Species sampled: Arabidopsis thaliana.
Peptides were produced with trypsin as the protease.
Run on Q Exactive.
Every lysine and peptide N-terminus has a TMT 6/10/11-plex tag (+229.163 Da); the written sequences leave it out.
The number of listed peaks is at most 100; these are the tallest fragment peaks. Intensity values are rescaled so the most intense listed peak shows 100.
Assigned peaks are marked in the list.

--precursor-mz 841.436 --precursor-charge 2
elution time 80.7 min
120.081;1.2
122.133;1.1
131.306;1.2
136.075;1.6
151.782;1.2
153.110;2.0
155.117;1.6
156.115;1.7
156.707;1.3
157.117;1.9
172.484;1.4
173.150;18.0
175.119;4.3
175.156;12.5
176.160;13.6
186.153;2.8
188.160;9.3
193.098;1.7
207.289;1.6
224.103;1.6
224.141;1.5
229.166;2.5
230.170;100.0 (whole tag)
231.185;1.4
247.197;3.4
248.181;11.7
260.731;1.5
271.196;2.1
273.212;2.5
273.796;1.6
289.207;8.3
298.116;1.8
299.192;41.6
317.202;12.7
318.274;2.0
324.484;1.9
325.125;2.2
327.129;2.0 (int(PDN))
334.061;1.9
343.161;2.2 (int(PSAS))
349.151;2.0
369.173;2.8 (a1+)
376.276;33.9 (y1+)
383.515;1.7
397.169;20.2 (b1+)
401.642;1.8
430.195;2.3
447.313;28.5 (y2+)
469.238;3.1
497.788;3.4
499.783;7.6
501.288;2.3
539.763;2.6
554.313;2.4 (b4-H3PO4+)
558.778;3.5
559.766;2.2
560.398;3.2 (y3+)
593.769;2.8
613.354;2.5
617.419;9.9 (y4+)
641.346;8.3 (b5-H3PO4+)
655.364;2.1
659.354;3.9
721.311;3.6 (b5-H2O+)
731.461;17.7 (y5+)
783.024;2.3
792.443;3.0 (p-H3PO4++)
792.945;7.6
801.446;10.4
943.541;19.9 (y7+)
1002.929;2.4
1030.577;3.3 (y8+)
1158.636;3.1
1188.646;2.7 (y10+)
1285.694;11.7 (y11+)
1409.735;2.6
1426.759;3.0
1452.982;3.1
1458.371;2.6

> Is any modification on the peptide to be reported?
Yes. The peptide carries the following: phosphorylation on S1.

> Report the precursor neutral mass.
It is 1680.857 Da, since (m/z − 1.00728) × 2 gives that value.

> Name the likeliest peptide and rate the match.
S(ph)PSASPDNGIAK (confident, 99%)